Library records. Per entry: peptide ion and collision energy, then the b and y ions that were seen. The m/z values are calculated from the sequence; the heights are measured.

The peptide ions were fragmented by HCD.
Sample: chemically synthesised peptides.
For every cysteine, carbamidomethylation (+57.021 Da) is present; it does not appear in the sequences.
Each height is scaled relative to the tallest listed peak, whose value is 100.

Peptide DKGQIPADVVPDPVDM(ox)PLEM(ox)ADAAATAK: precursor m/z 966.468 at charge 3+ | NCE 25
147.1128;6 y1
218.1499;8 y2
319.1976;10 y3
390.2347;10 y4
413.2087;3 b8^2
429.2092;6 b4
461.2718;6 y5
462.7429;4 b9^2
512.2771;2 b10^2
532.3090;11 y6
542.2933;61 b5
602.7975;76 y12^2
639.3461;3 b6
647.3359;10 y7
666.8433;8 b13^2
676.3152;19 y13^2
710.3832;9 b7
718.3730;13 y8
733.8287;9 y14^2
825.4101;10 b8
831.8893;48 y16^2
847.4087;13 b16^2
865.4084;21 y9
924.4785;38 b9
937.9291;68 y18^2
952.4771;4 b18^2
987.4634;19 y19^2
994.4510;26 y10
1023.5469;100 b10
1107.5350;7 y11
1178.5560;13 y23^2
1183.5482;12 b22^2
1204.5878;57 y12
1235.6266;30 b12
1351.6232;8 y13
1431.7478;13 b14
1466.6501;13 y14
1546.7748;5 b15
1662.7714;4 y16
1693.8102;4 b16

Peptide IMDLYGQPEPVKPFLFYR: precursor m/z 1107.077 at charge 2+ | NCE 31
175.1190;10 y1
245.1318;8 b2
338.1823;4 y2
360.1588;59 b3
473.2428;11 b4
485.2507;6 y3
583.8397;13 y9^2
598.3348;3 y4
636.3062;9 b5
693.3276;3 b6
696.8873;12 y11^2
789.4274;9 y13^2
821.3862;6 b7
842.4559;38 y6
870.9590;9 y14^2
918.4390;2 b8
927.5011;7 y15^2
970.5509;8 y7
985.0145;4 y16^2
1050.5348;2 y17^2
1166.6721;44 y9
1295.7147;5 y10
1392.7675;100 y11
1520.8260;4 y12
1577.8475;19 y13
1740.9108;6 y14

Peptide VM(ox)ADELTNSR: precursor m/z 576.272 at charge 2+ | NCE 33
175.1190;4 y1
247.1111;27 b2
262.1510;3 y2
295.6665;1 y5^2
318.1482;7 b3
376.1939;6 y3
433.1751;3 b4
453.2198;1 y8^2
477.2416;19 y4
526.7375;9 y9^2
562.2177;1 b5
590.3256;19 y5
675.3018;1 b6
719.3682;24 y6
834.3952;30 y7
890.3924;1 b8
905.4323;100 y8
1052.4677;6 y9

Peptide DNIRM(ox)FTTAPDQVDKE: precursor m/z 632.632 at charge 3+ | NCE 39
148.0604;58 y1
230.0771;70 b2
276.1554;56 y2
323.6525;8 b5^2
343.1612;26 b3
391.1823;51 y3
415.6982;49 y7^2
490.2508;22 y4
499.2623;33 b4
501.7405;10 y9^2
618.3093;27 y5
646.2977;36 b5
733.3363;33 y6
793.3661;29 b6
830.3890;100 y7
894.4138;17 b7
901.4261;15 y8
1002.4738;19 y9
1066.4987;9 b9

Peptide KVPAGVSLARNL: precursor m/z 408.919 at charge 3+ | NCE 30
132.1019;5 y1
228.1707;3 b2
246.1448;1 y2
293.6872;5 y5^2
320.1949;4 b7^2
337.2032;3 y6^2
376.7369;1 b8^2
396.2605;2 b4
402.2459;11 y3
453.2820;39 b5
473.2831;100 y4
499.2931;2 y10^2
547.3275;1 b11^2
552.3504;15 b6
586.3671;31 y5
639.3824;12 b7
673.3992;58 y6
752.4665;2 b8
829.4890;1 y8
900.5261;1 y9

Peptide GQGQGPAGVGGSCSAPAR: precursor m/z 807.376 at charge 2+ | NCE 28
175.1190;4 y1
186.0873;15 b2
243.1088;7 b3
246.1561;1 y2
343.2088;34 y3
371.1674;11 b4
414.2459;7 y4
428.1888;6 b5
501.2780;6 y5
525.2416;1 b6
593.7853;17 y13^2
596.2787;5 b7
622.2960;29 y14^2
653.3002;4 b8
661.3086;6 y6
686.3253;9 y15^2
714.8361;41 y16^2
748.3406;6 y7
752.3686;16 b9
778.8654;2 y17^2
805.3621;15 y8
809.3900;3 b10
862.3836;100 y9
866.4115;1 b11
953.4435;1 b12
961.4520;18 y10
1018.4734;48 y11
1089.5106;6 y12
1113.4742;1 b13
1186.5634;37 y13
1200.5062;1 b14
1243.5848;45 y14
1271.5433;7 b15
1428.6648;5 y16
1439.6332;1 b17

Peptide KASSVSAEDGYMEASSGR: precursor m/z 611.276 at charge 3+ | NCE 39
175.1190;66 y1
200.1394;10 b2
232.1404;10 y2
319.1725;14 y3
406.2045;38 y4
477.2416;82 y5
606.2842;100 y6
631.3409;10 b7
737.3246;74 y7
760.3835;13 b8
875.4105;9 b9
932.4319;19 b10
957.4095;9 y9
1095.4952;13 b11

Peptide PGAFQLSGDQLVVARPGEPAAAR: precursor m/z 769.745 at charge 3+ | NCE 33
155.0815;27 b2
175.1190;10 y1
226.1186;44 b3
373.1870;15 b4
462.7541;2 y9^2
485.2831;14 y5
498.2727;3 y10^2
501.2456;16 b5
547.8069;6 y11^2
597.3411;5 y12^2
614.3256;8 y6
614.3297;8 b6
653.8831;3 y13^2
701.3617;3 b7
717.9124;31 y14^2
768.3999;12 y8
770.4175;37 b15^2
775.4259;7 y15^2
803.9366;32 y16^2
847.4526;100 y17^2
847.4547;100 b17^2
873.4101;2 b9
903.9947;72 y18^2
960.5023;4 b19^2
968.0240;38 y19^2
1041.5582;21 y20^2
1077.0768;11 y21^2
1105.5874;14 y22^2

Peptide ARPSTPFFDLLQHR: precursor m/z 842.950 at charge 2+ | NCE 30
175.1190;68 y1
228.1455;52 b2
312.1779;12 y2
440.2365;5 y3
513.2780;7 b5
553.3205;5 y4
586.8142;8 y9^2
637.3380;4 y10^2
666.4045;100 y5
729.3804;17 y12^2
755.8937;5 b13^2
781.4315;9 y6
904.4676;7 b8
1019.4945;82 b9
1132.5786;5 b10
1172.6211;41 y9
1245.6626;9 b11
1273.6688;5 y10
1360.7008;4 y11
1373.7212;18 b12
1457.7535;72 y12
1510.7802;22 b13